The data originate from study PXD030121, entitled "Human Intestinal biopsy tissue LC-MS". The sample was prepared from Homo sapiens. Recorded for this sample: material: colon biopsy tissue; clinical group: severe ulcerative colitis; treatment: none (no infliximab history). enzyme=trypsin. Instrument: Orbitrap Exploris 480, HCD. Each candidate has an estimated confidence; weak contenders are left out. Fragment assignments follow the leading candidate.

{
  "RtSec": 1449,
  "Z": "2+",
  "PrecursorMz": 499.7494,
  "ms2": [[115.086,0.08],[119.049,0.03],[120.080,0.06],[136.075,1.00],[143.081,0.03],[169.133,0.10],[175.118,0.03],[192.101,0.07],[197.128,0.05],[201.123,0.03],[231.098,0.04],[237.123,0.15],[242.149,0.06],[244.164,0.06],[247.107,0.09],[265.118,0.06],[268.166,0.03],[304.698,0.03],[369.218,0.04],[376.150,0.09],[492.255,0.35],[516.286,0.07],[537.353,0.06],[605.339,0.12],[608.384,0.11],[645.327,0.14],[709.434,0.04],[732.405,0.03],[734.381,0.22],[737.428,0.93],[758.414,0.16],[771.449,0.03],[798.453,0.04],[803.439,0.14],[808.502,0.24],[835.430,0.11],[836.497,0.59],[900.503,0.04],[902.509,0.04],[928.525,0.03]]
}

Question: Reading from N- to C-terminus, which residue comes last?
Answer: R = arginine.

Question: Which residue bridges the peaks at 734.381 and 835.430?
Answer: Here the gap is 101.049, a match for threonine (T) with its residue mass of 101.048.

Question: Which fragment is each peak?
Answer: 136.08 Imm-Y, 175.12 y1, 237.12 a2, 247.11 b2-H2O, 265.12 b2, 376.15 b3-H2O, 492.26 y4, 605.34 y5, 734.38 y6, 835.43 y7

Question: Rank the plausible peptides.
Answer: YTELPYGR, probability 99%

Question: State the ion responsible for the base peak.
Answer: m/z 136.075, ion Imm-Y, the immonium ion of tyrosine.

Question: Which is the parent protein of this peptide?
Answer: Cathepsin S (CTSS, P25774), residues 227 to 234.